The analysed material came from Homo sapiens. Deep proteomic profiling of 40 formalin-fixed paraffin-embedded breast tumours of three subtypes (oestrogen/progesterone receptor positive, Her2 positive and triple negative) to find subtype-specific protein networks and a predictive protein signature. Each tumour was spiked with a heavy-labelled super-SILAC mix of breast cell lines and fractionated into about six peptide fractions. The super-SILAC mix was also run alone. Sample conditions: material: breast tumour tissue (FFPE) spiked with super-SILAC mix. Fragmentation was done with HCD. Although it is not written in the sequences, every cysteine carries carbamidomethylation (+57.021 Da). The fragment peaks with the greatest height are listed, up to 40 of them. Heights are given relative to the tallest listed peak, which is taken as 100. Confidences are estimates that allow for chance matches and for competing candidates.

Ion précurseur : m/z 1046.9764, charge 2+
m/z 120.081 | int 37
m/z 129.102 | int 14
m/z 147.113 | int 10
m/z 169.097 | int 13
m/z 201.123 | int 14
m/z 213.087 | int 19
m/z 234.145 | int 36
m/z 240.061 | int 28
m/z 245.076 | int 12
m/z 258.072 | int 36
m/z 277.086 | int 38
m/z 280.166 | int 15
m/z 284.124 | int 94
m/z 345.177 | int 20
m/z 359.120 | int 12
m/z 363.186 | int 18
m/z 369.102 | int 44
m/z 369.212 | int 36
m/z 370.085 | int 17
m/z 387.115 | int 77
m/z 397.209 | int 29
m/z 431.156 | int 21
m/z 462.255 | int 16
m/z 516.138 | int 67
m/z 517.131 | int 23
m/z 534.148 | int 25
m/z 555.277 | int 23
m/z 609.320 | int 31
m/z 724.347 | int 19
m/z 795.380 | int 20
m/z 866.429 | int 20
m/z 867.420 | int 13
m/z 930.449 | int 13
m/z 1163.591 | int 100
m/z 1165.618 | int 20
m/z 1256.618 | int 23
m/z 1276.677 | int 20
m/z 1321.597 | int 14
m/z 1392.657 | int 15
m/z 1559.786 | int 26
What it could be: {"[+43.0058]-N[+0.9840]DEMPADLPSLAADFVESK": "99%"}
Modifications: carbamylation on the N-terminus and deamidation on N1; Error: +3.6 ppm; Source protein: Albumin (ALB, P02768); Neutral mass: 2091.938 Da; Stretches of unproven order: N1-M4, P5-D7, P9-L11
Peak assignments: 120.081 [imm F] | 129.102 [y1-H2O] | 147.113 [y1] | 169.097 [PA internal] | 201.123 [SL internal] | 234.145 [y2] | 245.076 [DE internal] | 284.124 [PAD internal] | 345.177 [y3-H2O] | 363.186 [y3] | 369.212 [PSLA internal] | 397.209 [PADL internal] | 462.255 [y4] | 516.138 [b4-H2O] | 517.131 [b4-NH3] | 534.148 [b4] | 555.277 [PSLAAD internal] | 609.320 [y5] | 724.347 [y6] | 795.380 [y7] | 866.429 [y8] | 1163.591 [y11] | 1276.677 [y12] | 1559.786 [y15]